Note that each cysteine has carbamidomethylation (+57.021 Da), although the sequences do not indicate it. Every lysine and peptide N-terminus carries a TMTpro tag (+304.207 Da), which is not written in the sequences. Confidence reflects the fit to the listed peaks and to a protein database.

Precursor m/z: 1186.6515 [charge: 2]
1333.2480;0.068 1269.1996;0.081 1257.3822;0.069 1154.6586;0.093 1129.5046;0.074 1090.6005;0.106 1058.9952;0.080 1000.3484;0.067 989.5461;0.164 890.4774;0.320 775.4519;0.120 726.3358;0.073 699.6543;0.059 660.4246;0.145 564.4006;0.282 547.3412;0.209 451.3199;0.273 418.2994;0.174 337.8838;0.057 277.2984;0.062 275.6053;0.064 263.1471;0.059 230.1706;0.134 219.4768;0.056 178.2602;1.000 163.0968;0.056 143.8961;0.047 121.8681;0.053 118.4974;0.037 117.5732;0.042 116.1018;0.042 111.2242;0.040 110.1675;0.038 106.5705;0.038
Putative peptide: LELDDVTSNM[Oxidation]EQIIK - very high
Elemental formula: C90[13C]14H176N20[15N]4O35S
Matched intensity: 42%
Backbone bonds with an ion: 9 of 14
Residues whose order the peaks leave open: S8-I13
Fragment matches: 451.3199 is y1, 564.4006 is y2, 418.2994 is b1, 547.3412 is b2, 660.4246 is b3, 775.4519 is b4, 890.4774 is b5, 989.5461 is b6, 1090.6005 is b7

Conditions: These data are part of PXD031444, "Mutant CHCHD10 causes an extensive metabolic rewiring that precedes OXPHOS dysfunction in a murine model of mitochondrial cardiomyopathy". Taxonomy: Mus musculus. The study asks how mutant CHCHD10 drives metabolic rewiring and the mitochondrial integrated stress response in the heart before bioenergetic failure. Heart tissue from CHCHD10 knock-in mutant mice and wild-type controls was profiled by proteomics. Recorded for this sample: material: heart. Proteins were digested with trypsin. MS/MS on Orbitrap Fusion Lumos, fragmentation by HCD.